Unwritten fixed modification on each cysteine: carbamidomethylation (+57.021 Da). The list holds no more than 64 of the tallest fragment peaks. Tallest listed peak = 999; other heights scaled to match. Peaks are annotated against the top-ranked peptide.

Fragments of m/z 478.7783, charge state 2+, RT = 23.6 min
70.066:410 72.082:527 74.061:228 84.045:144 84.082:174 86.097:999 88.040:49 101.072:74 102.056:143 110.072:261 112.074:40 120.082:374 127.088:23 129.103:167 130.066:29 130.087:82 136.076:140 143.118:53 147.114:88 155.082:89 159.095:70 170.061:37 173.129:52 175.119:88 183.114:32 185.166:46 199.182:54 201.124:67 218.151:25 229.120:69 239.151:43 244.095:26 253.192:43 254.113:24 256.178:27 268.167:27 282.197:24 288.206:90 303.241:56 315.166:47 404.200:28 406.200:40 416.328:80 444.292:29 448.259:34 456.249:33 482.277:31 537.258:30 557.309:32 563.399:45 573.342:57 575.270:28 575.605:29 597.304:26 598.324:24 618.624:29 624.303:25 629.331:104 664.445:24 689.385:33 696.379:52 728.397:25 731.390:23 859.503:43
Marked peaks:
- 147.114: y1
- 218.151: y2
- 689.385: y7
- 155.082: b2
- 268.167: b3
- 129.103: y1-18
- 130.087: y1-17
- 201.124: y2-17
- 127.088: a2
- 70.066: immonium P
- 72.082: immonium V
- 84.082: immonium K-17
- 86.097: immonium L/I
- 88.040: immonium D
Leading candidate: PGLSIGDVAK - toss-up

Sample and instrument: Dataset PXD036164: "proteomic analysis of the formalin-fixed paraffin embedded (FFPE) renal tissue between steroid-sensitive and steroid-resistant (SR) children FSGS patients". Organism of origin: Homo sapiens. FFPE sections deparaffinized (xylene, ethanol series), lysed/reduced/alkylated at 99°C, trypsin digested, C18 desalted; EASY-nLC 1200 C18 75 min gradient on Q Exactive HF-X, DDA, HCD. Sample details: material: kidney biopsy, formalin-fixed paraffin-embedded; clinical group: focal segmental glomerulosclerosis (children). Digested with trypsin. These are HCD spectra.